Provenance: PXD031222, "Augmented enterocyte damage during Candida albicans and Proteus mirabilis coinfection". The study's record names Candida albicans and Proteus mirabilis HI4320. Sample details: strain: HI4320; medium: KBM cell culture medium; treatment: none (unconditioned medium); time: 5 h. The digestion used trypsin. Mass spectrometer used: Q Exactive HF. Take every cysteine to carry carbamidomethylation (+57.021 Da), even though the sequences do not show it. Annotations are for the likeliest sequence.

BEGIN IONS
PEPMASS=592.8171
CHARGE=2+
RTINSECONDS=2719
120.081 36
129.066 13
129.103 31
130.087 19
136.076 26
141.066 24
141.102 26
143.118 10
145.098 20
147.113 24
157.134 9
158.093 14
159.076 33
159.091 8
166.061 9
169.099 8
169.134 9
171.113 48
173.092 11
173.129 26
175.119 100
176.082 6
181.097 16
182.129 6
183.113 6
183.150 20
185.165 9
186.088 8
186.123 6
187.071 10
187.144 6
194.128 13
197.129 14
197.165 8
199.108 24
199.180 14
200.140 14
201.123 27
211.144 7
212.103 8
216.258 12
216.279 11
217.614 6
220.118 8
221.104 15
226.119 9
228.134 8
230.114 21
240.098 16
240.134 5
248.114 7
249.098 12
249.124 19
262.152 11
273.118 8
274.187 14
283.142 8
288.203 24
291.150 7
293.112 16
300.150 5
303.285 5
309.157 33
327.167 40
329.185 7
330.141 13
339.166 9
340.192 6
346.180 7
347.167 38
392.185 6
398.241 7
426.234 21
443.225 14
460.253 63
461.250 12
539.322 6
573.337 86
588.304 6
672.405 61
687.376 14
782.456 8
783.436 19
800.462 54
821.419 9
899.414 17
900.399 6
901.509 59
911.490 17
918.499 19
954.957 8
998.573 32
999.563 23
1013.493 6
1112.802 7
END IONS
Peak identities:
175.119 → y1
347.167 → y3
460.253 → y4
573.337 → y5
672.405 → y6
800.462 → y7
901.509 → y8
998.573 → y9
187.071 → b2
158.093 → y1-NH3
273.118 → y2-NH3
330.141 → y3-NH3
443.225 → y4-NH3
782.456 → y7-H2O
783.436 → y7-NH3
159.076 → a2
309.157 → int PTQ-H2O
327.167 → int PTQ
426.234 → int PTQV
539.322 → int PTQVI
ID: GEPTQVIIGDR
Confidence: very strong
PTMs: none; Elemental formula: C50H85N15O18; Calculated mass: 1183.6197 Da; Intensity explained: 42%; Bond coverage: 8 of 10; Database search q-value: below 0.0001; Precursor neutral mass: 1183.620 Da; Order taken from the database: G1-E2, G9-D10